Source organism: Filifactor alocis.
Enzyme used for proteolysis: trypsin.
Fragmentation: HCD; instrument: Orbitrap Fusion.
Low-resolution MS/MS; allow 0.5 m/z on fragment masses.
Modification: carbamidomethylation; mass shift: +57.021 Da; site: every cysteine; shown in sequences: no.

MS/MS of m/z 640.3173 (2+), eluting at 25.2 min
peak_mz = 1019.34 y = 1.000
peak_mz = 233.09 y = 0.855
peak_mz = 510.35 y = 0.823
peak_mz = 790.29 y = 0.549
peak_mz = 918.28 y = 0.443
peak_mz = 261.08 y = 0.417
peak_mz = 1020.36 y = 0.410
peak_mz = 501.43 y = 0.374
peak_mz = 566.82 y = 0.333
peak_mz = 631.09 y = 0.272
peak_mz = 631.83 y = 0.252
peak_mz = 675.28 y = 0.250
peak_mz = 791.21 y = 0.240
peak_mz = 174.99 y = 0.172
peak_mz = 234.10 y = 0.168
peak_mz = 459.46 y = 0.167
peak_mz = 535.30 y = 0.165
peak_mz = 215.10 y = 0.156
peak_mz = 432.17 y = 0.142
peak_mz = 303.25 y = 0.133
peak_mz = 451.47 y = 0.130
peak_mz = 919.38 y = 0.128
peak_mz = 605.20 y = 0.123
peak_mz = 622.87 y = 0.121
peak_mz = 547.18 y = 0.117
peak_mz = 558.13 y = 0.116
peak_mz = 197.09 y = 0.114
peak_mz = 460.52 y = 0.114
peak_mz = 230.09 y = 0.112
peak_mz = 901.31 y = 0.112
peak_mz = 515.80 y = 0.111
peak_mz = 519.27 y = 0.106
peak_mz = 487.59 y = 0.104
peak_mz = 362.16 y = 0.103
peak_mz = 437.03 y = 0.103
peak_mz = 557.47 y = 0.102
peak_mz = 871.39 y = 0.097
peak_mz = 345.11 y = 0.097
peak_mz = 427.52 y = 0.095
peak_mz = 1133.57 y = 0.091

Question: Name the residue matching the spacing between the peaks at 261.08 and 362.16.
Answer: They sit 101.08 apart, and that matches threonine (T) (residue mass 101.05).

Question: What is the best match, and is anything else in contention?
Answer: FLTQDQDEKR
Estimated probability: 99%
Not ruled out: -

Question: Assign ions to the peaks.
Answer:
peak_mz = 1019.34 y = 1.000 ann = y8
peak_mz = 233.09 y = 0.855 ann = a2
peak_mz = 510.35 y = 0.823 ann = y8^2
peak_mz = 790.29 y = 0.549 ann = y6
peak_mz = 918.28 y = 0.443 ann = y7
peak_mz = 261.08 y = 0.417 ann = b2
peak_mz = 1020.36 y = 0.410 ann = y8+i
peak_mz = 501.43 y = 0.374 ann = ?
peak_mz = 566.82 y = 0.333 ann = y9^2
peak_mz = 631.09 y = 0.272 ann = parent-H2O^2
peak_mz = 631.83 y = 0.252 ann = ?
peak_mz = 675.28 y = 0.250 ann = y5
peak_mz = 791.21 y = 0.240 ann = y6+i
peak_mz = 174.99 y = 0.172 ann = y1
peak_mz = 234.10 y = 0.168 ann = ?
peak_mz = 459.46 y = 0.167 ann = ?
peak_mz = 535.30 y = 0.165 ann = ?
peak_mz = 215.10 y = 0.156 ann = ?
peak_mz = 432.17 y = 0.142 ann = y3
peak_mz = 303.25 y = 0.133 ann = y2
peak_mz = 451.47 y = 0.130 ann = ?
peak_mz = 919.38 y = 0.128 ann = y7+i
peak_mz = 605.20 y = 0.123 ann = b5
peak_mz = 622.87 y = 0.121 ann = ?
peak_mz = 547.18 y = 0.117 ann = y4
peak_mz = 558.13 y = 0.116 ann = ?
peak_mz = 197.09 y = 0.114 ann = ?
peak_mz = 460.52 y = 0.114 ann = ?
peak_mz = 230.09 y = 0.112 ann = ?
peak_mz = 901.31 y = 0.112 ann = y7-NH3
peak_mz = 515.80 y = 0.111 ann = ?
peak_mz = 519.27 y = 0.106 ann = ?
peak_mz = 487.59 y = 0.104 ann = ?
peak_mz = 362.16 y = 0.103 ann = b3
peak_mz = 437.03 y = 0.103 ann = ?
peak_mz = 557.47 y = 0.102 ann = ?
peak_mz = 871.39 y = 0.097 ann = ?
peak_mz = 345.11 y = 0.097 ann = b3-NH3
peak_mz = 427.52 y = 0.095 ann = ?
peak_mz = 1133.57 y = 0.091 ann = ?

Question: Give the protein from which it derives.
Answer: V-type ATP synthase beta chain (atpB, D6GT64), residues 413 to 422.

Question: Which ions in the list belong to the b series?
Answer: b2, b3 and b5.

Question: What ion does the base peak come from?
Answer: m/z 1019.34 corresponds to y8, i.e. the last 8 residues (TQDQDEKR), charge 1+.